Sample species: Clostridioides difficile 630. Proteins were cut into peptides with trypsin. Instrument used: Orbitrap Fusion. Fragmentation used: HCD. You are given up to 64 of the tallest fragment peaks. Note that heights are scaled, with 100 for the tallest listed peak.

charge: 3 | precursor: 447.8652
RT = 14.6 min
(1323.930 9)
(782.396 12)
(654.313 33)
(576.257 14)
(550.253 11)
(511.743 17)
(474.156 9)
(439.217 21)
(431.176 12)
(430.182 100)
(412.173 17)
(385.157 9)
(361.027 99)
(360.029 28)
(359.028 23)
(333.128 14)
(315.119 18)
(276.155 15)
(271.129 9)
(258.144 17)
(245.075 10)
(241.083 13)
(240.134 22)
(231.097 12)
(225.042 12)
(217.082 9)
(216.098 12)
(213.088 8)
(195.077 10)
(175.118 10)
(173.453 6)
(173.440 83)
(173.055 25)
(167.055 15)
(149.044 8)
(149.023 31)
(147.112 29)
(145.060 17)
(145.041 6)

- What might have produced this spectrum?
  GDEEEKSQYEK
Match confidence: 99%

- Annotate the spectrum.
  654.313: y5 | 147.112: y1 | 173.055: b2 | 439.217: y3 | 145.060: a2 | 258.144: y2-H2O | 511.743: y8-H2O++ | 276.155: y2 | 576.257: y9-H2O++ | 782.396: y6 | 550.253: y4-NH3

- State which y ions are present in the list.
  y1, y2, y3, y5 and y6.

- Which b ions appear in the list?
  b2.